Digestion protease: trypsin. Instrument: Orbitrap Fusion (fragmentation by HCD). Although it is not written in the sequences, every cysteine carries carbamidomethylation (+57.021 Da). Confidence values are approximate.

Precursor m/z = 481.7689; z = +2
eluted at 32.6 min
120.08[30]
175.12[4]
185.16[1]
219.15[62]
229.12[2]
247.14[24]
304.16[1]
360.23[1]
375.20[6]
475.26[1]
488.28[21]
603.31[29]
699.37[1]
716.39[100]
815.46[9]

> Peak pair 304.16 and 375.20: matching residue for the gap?
The two peaks differ by 71.04; this matches alanine (A), residue mass 71.04.

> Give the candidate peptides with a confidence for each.
FVLDLAER
How sure: 99%
Other candidates: none

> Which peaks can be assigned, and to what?
716.39 y_6, 219.15 a_2, 120.08 immonium F, 603.31 y_5, 247.14 b_2, 488.28 y_4, 815.46 y_7, 375.20 y_3, 175.12 y_1, 229.12 int LD, 475.26 b_4, 304.16 y_2, 360.23 b_3, 699.37 y_6-NH3

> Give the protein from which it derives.
Hydroxyacylglutathione hydrolase (gloB3, A0A0D8FSA8), residues 218 to 225.

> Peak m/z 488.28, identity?
The peak at m/z 488.28 is the ion y_4, which here means the last 4 residues (LAER), charge 1+.